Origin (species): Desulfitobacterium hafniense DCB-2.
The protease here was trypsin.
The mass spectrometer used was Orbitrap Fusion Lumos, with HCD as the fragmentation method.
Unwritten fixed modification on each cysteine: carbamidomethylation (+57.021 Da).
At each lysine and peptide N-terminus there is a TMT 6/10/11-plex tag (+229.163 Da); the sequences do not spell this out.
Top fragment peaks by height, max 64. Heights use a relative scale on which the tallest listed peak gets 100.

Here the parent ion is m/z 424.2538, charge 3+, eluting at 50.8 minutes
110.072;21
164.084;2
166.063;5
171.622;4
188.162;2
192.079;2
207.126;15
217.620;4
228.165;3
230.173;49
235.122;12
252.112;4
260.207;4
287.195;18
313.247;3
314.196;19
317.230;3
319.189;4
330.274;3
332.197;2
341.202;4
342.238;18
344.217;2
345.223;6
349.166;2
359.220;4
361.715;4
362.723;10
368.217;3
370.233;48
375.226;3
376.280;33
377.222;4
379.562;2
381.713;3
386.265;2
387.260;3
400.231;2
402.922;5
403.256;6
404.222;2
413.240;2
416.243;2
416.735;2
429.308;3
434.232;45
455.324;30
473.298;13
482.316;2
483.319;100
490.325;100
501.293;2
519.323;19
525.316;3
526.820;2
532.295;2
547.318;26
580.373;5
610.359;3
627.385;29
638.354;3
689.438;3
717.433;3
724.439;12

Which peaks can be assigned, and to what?
imm. H = 110.072; internal-PH-CO = 207.126; whole tag = 230.173; internal-PH = 235.122; internal-HN = 252.112; b1 = 287.195; y3 2+ = 314.196; internal-PHN = 349.166; y4 2+ = 362.723; b2-CH4SO = 370.233; y1 = 376.280; p-CH4SO 3+ = 402.922; p-CH4SO 3+ isotope = 403.256; b2 = 434.232; y2-NH3 = 473.298; b3-CH4SO = 483.319; y2 = 490.325; a3 = 519.323; b3 = 547.318; b4-CH4SO = 580.373; y3-NH3 = 610.359; y3 = 627.385; b5-CH4SO = 717.433; y4 = 724.439

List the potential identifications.
GM[Oxidation]LPHNK, probability 99%

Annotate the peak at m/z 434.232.
That's b2 at m/z 434.232, in other words the first 2 residues (GM), charge 1+.

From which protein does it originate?
Large ribosomal subunit protein uL13 (rplM, B8FW04), residues 107 to 113.

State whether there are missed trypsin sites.
It has none.

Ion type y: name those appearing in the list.
y1, y2, y3 and y4.